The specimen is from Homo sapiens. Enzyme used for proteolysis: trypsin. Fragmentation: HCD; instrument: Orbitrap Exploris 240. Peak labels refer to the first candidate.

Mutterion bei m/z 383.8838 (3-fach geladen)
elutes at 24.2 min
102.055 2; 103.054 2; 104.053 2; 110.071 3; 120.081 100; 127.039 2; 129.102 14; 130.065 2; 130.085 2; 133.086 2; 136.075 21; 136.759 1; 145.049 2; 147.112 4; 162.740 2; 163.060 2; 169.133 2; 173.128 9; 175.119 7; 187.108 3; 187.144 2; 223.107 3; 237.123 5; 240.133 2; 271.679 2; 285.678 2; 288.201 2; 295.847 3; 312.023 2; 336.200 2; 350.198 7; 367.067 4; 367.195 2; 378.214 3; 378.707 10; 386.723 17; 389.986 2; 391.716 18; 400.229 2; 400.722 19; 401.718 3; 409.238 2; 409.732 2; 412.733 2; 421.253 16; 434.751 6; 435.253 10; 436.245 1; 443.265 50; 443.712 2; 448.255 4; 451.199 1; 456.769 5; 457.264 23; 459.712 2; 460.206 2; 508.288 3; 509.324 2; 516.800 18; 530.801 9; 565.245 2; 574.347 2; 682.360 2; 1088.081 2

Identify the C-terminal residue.
Alanine, symbol A.

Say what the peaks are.
237.12: y2 +FA | 285.68: b4^2 | 350.20: b5^2 +E | 400.72: b6^2 +T | 457.26: b7^2 +I | 530.80: b8^2 +F | 682.36: b5-17 | 391.72: b6-18^2 | 448.26: b7-18^2 | 102.06: immonium E | 120.08: immonium F

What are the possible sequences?
KRREETIFA, 0.99